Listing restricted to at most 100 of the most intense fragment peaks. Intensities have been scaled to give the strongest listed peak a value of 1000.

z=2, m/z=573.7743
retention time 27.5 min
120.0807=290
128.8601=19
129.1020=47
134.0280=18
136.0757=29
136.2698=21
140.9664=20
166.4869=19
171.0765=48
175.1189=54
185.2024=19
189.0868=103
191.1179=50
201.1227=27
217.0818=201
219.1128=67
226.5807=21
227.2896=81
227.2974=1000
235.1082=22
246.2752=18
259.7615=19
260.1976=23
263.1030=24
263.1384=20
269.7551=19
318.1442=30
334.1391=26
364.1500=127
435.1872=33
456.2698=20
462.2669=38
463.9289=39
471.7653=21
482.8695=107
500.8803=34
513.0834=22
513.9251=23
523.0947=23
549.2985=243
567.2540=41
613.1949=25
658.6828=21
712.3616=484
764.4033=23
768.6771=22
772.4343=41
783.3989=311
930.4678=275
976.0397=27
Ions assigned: 175.1189 (y1 +R), 462.2669 (y4 +STV), 549.2985 (y5 +S), 712.3616 (y6 +Y), 783.3989 (y7 +A), 930.4678 (y8 +F), 217.0818 (b2 +TD), 364.1500 (b3 +F), 435.1872 (b4 +A), 189.0868 (a2), 191.1179 (int. FA-CO), 201.1227 (int. TV), 219.1128 (int. FA), 235.1082 (int. AY), 263.1030 (int. DF), 334.1391 (int. DFA), 120.0807 (imm(F)), 136.0757 (imm(Y))
Proposed sequence: TDFAYSSTVR, 99%
Elemental formula: C50H75N13O18; Theoretical neutral mass: 1145.5353 Da; Cleavages seen: 6 of 9; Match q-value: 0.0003; Source protein: Complement component C8 beta chain (C8B, P07358); Organism: Homo sapiens; Cleavage: one end was not made by the enzyme

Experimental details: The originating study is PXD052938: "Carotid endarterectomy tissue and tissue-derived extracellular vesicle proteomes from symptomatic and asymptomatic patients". Source species: Homo sapiens. Digestion was done with trypsin. Mass spectrometer Orbitrap Exploris 480, fragmentation HCD.